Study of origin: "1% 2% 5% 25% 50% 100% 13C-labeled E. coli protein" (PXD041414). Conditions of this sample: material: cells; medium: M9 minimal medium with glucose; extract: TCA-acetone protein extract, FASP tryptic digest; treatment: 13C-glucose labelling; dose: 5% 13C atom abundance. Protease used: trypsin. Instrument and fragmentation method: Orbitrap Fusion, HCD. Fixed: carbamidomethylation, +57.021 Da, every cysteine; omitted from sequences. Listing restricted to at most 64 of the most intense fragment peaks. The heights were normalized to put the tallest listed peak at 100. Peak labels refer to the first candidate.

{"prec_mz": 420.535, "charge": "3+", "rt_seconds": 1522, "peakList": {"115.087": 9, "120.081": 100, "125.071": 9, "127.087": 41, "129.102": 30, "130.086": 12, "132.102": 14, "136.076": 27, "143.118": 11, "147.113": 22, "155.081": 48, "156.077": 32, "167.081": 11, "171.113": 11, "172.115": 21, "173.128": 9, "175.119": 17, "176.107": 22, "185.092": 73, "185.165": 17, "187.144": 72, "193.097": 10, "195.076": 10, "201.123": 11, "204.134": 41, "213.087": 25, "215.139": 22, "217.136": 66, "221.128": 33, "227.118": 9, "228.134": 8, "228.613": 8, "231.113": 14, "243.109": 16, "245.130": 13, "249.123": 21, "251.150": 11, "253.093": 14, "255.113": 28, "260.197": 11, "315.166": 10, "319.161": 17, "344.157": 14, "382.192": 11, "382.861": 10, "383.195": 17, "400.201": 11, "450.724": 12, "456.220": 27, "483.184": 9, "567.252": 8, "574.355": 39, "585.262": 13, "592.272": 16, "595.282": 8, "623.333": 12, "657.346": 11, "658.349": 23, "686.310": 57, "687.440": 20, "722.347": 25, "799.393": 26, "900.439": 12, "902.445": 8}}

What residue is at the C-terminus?
Residue: lysine (K).

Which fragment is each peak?
147.11 y1 | 204.13 y2 | 319.16 y3 | 456.22 y4 | 228.61 y4^2+ | 585.26 y5 | 686.31 y6 | 799.39 y7 | 400.20 y7^2+ | 900.44 y8 | 450.72 y8^2+ | 382.19 y10^3+ | 213.09 b2 | 129.10 y1-H2O | 130.09 y1-NH3 | 567.25 y5-H2O | 195.08 b2-H2O | 185.09 a2 | 483.18 TEHD internal | 120.08 immonium F

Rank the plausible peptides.
DPFTLTEHDGK, probability 99%